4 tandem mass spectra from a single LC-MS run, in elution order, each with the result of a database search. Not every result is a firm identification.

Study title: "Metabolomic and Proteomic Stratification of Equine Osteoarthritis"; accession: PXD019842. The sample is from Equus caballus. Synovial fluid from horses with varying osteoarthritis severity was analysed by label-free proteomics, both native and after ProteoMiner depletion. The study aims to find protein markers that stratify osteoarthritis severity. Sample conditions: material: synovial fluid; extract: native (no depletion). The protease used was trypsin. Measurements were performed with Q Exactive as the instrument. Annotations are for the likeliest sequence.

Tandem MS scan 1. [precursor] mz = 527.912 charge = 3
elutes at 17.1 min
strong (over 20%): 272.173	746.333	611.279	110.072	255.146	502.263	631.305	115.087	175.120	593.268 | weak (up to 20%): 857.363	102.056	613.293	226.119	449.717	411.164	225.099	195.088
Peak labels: y1 +R at 175.12 | y2 +P at 272.17 | y4 +TE at 502.26 | y5 +E at 631.31 | y6 +D at 746.33 | b6 at 611.28 | y2-17 at 255.15 | y5-18 at 613.29 | y7-17 at 857.36 | b6-18 at 593.27 | HG internal at 195.09 | SH internal at 225.10 | PQ internal at 226.12 | HGSE internal at 411.16 | imm(E) at 102.06 | imm(H) at 110.07
Proposed sequence: LSHGSEPQDETEPR - 0.90

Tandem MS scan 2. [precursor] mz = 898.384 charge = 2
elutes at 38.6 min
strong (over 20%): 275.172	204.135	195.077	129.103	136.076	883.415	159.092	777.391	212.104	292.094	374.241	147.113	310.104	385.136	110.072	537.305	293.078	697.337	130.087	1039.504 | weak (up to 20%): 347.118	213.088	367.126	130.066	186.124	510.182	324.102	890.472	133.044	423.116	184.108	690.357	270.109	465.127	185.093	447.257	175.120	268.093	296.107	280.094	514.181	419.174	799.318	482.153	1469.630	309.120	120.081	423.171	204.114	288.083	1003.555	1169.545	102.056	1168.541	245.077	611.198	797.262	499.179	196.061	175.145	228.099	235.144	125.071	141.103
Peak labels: nothing assigned
Proposed sequence: no confident match

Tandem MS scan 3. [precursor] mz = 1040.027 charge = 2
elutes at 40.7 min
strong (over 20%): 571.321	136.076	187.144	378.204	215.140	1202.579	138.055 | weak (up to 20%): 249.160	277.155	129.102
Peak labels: y6 at 571.32 | y12 at 1202.58 | b2 +TL at 215.14 | b3 +Y at 378.20 | y1-18 at 129.10 | a2 at 187.14 | LY-28 internal at 249.16 | LY internal at 277.16 | imm(Y) at 136.08
Proposed sequence: TLYLADTVPTNFGDPAGAQK - 0.60

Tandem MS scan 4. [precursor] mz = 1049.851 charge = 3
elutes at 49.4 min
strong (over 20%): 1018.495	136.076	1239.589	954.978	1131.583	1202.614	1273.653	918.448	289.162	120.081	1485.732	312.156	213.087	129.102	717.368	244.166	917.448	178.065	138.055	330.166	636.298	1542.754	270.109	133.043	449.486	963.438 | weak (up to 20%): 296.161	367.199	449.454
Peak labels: y3 +GGR at 289.16 | y6 +EWL at 717.37 | y8 +AE at 917.45 | y9 +T at 1018.50 | y10 +L at 1131.58 | y11 +A at 1202.61 | y12 +A at 1273.65 | y14 +PD at 1485.73 | y15 +G at 1542.75 | y19^2 at 954.98 | b5^2 at 296.16 | b8 +QED at 963.44 | b10 +LY at 1239.59 | PD internal at 213.09 | GPD internal at 270.11 | PPTA internal at 367.20 | imm(F) at 120.08 | imm(Y) at 136.08
Proposed sequence: KSDLFQEDLYPPTAGPDAALTAEEWLGGR - 0.90